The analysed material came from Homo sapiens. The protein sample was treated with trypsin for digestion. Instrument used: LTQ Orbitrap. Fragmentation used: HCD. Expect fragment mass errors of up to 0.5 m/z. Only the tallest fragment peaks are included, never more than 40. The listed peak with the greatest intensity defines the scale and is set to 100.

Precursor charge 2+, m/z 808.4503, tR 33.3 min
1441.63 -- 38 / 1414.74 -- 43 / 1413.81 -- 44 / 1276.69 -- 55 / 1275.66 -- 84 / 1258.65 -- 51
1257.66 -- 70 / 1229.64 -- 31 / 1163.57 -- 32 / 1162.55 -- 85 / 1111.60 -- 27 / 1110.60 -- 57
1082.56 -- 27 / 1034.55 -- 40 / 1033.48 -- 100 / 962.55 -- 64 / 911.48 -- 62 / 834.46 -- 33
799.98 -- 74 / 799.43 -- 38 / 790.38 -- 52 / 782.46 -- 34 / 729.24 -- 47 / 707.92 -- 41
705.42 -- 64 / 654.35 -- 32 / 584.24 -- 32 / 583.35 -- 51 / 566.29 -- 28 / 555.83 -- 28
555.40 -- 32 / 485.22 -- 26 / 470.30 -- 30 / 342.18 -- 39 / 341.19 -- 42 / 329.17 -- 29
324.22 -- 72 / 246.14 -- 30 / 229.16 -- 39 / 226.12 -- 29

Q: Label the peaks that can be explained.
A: [(246.14, "y(2)"), (324.22, "b(3)-NH3"), (341.19, "b(3)"), (555.40, "a(5)"), (555.83, "b(10) 2+"), (566.29, "b(5)-NH3"), (583.35, "b(5)"), (654.35, "b(6)"), (705.42, "y(6)"), (782.46, "b(7)"), (799.43, "p-H2O 2+"), (834.46, "y(7)"), (911.48, "b(8)"), (962.55, "y(8)"), (1033.48, "y(9)"), (1034.55, "y(9) M+1"), (1082.56, "a(10)"), (1110.60, "b(10)"), (1111.60, "b(10) M+1"), (1162.55, "y(10)"), (1163.57, "y(10) M+1"), (1257.66, "b(11)"), (1258.65, "b(11) M+1"), (1275.66, "y(11)"), (1276.69, "y(11) M+1"), (1441.63, "b(13)")]

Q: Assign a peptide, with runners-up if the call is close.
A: LARLEAQEQAFLAR
Conf.: firm, 99%
Close rivals: none

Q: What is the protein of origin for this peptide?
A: G patch domain-containing protein 4 (GPATCH4, Q5T3I0), residues 171 to 184.

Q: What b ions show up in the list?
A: b3, b5, b6, b7, b8, b10, b11 and b13.